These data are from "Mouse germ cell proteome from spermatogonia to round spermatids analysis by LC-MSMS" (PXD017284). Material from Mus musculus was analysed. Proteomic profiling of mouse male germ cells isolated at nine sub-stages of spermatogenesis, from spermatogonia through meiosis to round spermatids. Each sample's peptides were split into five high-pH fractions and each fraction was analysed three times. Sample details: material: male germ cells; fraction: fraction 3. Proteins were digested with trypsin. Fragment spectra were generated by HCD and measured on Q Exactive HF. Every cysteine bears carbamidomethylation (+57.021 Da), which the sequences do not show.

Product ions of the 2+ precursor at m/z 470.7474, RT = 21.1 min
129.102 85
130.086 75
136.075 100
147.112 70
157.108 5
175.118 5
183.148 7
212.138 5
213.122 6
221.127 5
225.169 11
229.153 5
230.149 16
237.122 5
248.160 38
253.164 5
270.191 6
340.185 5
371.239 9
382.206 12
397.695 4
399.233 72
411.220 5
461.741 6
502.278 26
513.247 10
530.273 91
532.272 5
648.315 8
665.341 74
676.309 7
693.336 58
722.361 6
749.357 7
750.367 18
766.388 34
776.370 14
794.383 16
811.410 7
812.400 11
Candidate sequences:
1. RIEMYTK (very high, 99%)
Mods: none; Calculated monoisotopic mass: 939.4848 Da; Precursor mass error: -4.8 ppm; Explained intensity: 88%; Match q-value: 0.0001; Measured neutral mass: 939.480 Da; Order taken from the database: R1-I2
Ions assigned:
| m/z | ion |
|---|---|
| 147.112 | y1 |
| 248.160 | y2 |
| 411.220 | y3 |
| 270.191 | b2 |
| 399.233 | b3 |
| 530.273 | b4 |
| 693.336 | b5 |
| 794.383 | b6 |
| 397.695 | b6++ |
| 129.102 | y1-H2O |
| 130.086 | y1-NH3 |
| 230.149 | y2-H2O |
| 253.164 | b2-NH3 |
| 382.206 | b3-NH3 |
| 513.247 | b4-NH3 |
| 676.309 | b5-NH3 |
| 776.370 | b6-H2O |
| 371.239 | a3 |
| 502.278 | a4 |
| 665.341 | a5 |
| 766.388 | a6 |
| 461.741 | p-H2O++ |
| 136.075 | immonium Y |